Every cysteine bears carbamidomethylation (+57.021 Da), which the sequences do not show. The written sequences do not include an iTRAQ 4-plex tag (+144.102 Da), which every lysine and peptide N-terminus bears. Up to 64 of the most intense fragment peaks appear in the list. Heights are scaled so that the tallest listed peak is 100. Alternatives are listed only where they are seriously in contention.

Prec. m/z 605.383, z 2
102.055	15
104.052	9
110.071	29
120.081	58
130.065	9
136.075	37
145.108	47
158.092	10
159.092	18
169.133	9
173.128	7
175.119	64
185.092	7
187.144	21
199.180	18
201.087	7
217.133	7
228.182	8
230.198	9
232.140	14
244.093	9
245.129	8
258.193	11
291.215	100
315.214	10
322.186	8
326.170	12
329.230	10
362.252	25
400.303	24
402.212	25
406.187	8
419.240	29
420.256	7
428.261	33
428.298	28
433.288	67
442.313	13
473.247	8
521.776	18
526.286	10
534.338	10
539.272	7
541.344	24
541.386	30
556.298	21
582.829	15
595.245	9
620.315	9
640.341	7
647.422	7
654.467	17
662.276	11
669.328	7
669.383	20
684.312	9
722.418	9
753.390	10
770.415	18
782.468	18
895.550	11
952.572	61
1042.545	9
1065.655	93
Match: LGLLLHPFR
ID confidence: 99%
Modified residues: only the fixed ones
Formula: C56[13C]3H96N15[15N]O11
Intensity explained: 41%
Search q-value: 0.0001
Organism: Mus musculus
Observed mass: 1208.751 Da
Cleavage: one end was not made by the enzyme
Assigned peaks:
Imm-H	110.071
Imm-F	120.081
cleaved tag	145.108
y1-NH3	158.092
y1	175.119
a1	230.198
b1	258.193
b2	315.214
y2	322.186
a3	400.303
y3-NH3	402.212
y3	419.240
b3	428.298
y4-NH3	539.272
b4	541.386
y4	556.298
b5	654.467
y5	669.383
y6	782.468
y7	895.550
y8	952.572

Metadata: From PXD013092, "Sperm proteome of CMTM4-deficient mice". Organism: Mus musculus. Protease used: trypsin. The mass spectrometer used for acquisition was Q Exactive.